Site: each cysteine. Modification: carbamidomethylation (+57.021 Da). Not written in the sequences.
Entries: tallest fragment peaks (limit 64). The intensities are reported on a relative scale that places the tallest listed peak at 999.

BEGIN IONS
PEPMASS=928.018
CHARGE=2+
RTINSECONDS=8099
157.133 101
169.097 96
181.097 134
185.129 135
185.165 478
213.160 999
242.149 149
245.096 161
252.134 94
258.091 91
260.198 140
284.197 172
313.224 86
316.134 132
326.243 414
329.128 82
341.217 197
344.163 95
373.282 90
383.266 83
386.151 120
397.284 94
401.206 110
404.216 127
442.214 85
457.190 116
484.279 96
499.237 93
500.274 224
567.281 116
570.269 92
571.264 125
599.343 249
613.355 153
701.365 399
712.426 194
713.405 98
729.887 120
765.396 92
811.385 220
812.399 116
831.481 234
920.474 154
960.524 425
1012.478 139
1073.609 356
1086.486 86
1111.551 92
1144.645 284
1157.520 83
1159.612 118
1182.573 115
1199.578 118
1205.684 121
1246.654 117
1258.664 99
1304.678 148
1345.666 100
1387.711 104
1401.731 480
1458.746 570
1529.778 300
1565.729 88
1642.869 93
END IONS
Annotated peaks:
mz,ion
260.198,y2
373.282,y3
831.481,y7
960.524,y8
1073.609,y9
1144.645,y10
1304.678,y11
1401.731,y12
701.365,y12^2
1458.746,y13
729.887,y13^2
1529.778,y14
765.396,y14^2
1642.869,y15
213.160,b2
326.243,b3
397.284,b4
185.165,a2
157.133,int(IA-CO)
185.129,int(IA)
242.149,int(IAG)
258.091,int(PC)
284.197,int(VIA)
329.128,int(PCA)
341.217,int(VIAG)
386.151,int(AGPC)
401.206,int(AIES)
442.214,int(PCAI)
Top hit: LVIAGPCAIESEELLLK 0.99
Modifications: only the fixed ones; Intensity explained: 61%; Bonds covered: 11 of 16; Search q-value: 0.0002; Protein match: 2-dehydro-3-deoxyphosphooctonate aldolase (kdsA, O66496); Location: 5-21; Protein's organism: Aquifex aeolicus

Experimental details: In terms of species, the sample is from Aquifex aeolicus. Sample conditions: strain: VF5; material: cells; medium: SME mineral medium with thiosulfate under H2/CO2; time: late exponential phase; extract: total protein extract (5% SDS), S-Trap digestion. The protease here was trypsin. MS instrument: Q Exactive | fragmentation: HCD.